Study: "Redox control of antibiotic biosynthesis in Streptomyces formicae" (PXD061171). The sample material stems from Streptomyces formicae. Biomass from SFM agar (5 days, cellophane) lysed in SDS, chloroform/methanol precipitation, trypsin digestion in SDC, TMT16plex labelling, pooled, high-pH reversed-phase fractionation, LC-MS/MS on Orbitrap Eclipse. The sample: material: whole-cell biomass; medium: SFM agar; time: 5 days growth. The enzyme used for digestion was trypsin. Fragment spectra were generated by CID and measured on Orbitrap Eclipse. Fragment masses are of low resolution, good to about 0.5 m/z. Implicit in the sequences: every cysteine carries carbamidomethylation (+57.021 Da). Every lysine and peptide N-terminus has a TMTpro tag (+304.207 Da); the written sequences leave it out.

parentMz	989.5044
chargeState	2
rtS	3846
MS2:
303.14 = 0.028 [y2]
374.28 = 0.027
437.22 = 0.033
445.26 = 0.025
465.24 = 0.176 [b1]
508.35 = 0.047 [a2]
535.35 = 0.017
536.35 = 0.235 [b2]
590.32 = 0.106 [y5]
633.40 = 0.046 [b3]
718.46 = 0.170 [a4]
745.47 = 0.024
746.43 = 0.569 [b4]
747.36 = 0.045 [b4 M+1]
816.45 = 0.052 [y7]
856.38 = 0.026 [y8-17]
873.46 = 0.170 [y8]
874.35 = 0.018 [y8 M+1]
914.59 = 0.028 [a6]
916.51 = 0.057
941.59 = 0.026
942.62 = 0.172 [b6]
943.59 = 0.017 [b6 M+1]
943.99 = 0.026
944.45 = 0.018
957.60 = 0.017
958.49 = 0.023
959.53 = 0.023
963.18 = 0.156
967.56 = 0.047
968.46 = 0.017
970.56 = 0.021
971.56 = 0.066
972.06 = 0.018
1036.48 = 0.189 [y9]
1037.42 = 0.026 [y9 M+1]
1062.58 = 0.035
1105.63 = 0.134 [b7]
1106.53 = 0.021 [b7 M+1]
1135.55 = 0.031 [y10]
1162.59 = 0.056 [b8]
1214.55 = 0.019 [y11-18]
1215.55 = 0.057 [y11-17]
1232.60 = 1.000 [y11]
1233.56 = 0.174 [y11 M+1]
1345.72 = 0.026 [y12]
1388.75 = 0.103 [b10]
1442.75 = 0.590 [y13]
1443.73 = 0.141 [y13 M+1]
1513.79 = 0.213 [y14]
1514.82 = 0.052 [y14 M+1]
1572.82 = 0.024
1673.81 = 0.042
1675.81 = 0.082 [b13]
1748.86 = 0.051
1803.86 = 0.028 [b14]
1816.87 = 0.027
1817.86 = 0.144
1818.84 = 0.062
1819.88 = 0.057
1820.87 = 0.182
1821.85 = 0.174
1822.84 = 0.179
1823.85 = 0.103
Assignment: CAPIPVYGPEGTEQR, probability 99%
Modifications: only the fixed ones
Theoretical neutral mass: 1976.9951 Da
Precursor mass error: -0.4 ppm
Explained intensity: 74%
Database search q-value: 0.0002
Neutral mass: 1976.994 Da
Residues whose order the peaks leave open: P9-E10, G11-E13